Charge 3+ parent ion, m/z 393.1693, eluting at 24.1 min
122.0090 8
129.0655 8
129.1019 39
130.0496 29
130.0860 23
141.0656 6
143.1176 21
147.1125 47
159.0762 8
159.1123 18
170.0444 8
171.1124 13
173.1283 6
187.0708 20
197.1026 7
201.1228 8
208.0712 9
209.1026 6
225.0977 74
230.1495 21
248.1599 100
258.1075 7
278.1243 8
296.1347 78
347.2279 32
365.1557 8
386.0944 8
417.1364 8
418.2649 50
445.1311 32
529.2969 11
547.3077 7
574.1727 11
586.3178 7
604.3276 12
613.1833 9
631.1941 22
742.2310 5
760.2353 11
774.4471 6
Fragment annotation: 147.11 = y1 +K, 248.16 = y2 +T, 347.23 = y3 +V, 418.26 = y4 +A, 547.31 = y5 +E, 604.33 = y6 +G, 225.10 = b2 +SH, 296.13 = b3 +A, 445.13 = b4 +C[Methylthio], 574.17 = b5 +E, 631.19 = b6 +G, 760.24 = b7 +E, 129.10 = y1-H2O, 130.09 = y1-NH3, 230.15 = y2-H2O, 201.12 = y4-NH3++, 529.30 = y5-H2O, 586.32 = y6-H2O, 278.12 = b3-H2O, 613.18 = b6-H2O, 742.23 = b7-H2O, 197.10 = a2, 417.14 = a4, 143.12 = internal-AV-CO, 159.08 = internal-EG-CO, 171.11 = internal-AV, 187.07 = internal-EG, 209.10 = internal-HA, 258.11 = internal-GEA
Best candidate: SHAC[Methylthio]EGEAVTK [very strong, 99%]
Mods: methylthio (MMTS) blocking on C4 | Molecular formula: C46H76N14O18S2 | Intensity explained: 86% | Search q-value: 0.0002

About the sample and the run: The sample was sourced from Marchantia polymorpha. Cleavage enzyme: trypsin. The instrument was Orbitrap Exploris 480, and the fragmentation method was HCD.